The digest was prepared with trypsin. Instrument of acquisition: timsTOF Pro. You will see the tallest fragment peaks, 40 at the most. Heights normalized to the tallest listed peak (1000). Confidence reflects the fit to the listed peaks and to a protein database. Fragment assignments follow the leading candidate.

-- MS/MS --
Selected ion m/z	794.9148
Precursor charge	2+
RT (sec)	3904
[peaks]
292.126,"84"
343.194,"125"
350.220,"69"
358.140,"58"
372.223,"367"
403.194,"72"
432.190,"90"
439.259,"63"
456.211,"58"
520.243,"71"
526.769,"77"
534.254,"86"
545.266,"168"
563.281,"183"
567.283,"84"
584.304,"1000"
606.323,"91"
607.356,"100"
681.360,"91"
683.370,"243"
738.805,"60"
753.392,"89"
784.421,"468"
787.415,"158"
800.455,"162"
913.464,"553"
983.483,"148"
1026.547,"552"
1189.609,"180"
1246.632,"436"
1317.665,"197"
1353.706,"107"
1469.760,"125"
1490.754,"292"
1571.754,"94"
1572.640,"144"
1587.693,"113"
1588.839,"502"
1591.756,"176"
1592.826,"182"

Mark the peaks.
343.19 = b4 | 372.22 = y3 | 545.27 = b6-18 | 563.28 = b6 | 567.28 = y5-17 | 584.30 = y5 | 683.37 = y6 | 784.42 = y7 | 913.46 = y8 | 1026.55 = y9 | 1189.61 = y10 | 1246.63 = y11 | 1317.67 = y12

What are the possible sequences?
ASIAGYLETVPDPQK [99%]
Likely also present: VHLSAVTENTFLMK, 2+, precursor 795.42. Ions: 350.22 = b3 | 607.36 = b6 | 753.39 = y6 | 983.48 = y8 | 1353.71 = y12